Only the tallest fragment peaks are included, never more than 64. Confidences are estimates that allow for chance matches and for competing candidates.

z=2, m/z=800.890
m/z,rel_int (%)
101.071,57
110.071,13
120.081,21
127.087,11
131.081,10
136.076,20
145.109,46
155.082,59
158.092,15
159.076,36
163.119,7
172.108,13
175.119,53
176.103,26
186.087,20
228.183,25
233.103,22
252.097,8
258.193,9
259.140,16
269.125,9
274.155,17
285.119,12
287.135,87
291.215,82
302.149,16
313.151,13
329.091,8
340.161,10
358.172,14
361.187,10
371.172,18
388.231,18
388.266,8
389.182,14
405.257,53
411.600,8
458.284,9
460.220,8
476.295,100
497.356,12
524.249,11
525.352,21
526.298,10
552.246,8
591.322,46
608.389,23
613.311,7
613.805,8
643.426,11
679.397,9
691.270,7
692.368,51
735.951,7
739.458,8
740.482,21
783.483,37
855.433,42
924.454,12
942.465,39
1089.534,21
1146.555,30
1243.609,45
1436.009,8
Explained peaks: immonium Q at 101.07 | immonium F at 120.08 | int PG-CO at 127.09 | a2 at 131.08 | immonium Y at 136.08 | whole tag at 145.11 | int PG at 155.08 | int GQ-CO at 158.09 | b2 at 159.08 | int GQ at 186.09 | a3 at 259.14 | b3-H2O at 269.13 | b3 at 287.14 | y1 at 291.22 | int PGF at 302.15 | b4-H2O at 340.16 | b4 at 358.17 | y2-NH3 at 388.23 | int PGFS at 389.18 | y2 at 405.26 | y3-H2O at 458.28 | y3 at 476.30 | int PGFSY at 552.25 | y4 at 591.32 | y5 at 692.37 | y6 at 855.43 | y7-H2O at 924.45 | y7 at 942.47 | y8 at 1089.53 | y9 at 1146.56 | y10 at 1243.61
Peptide matches:
  TGQAPGFSYTDANK(itraq4) - very strong
Formula: C67[13C]3H105N18[15N]O24; Theoretical neutral mass: 1599.7651 Da; Matched intensity: 68%

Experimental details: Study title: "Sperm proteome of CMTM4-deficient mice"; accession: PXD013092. Species: Mus musculus. Conditions of this sample: material: sperm; itraq mix: Cmtm4 knockout and wild type. Protease: trypsin. Source instrument: Q Exactive.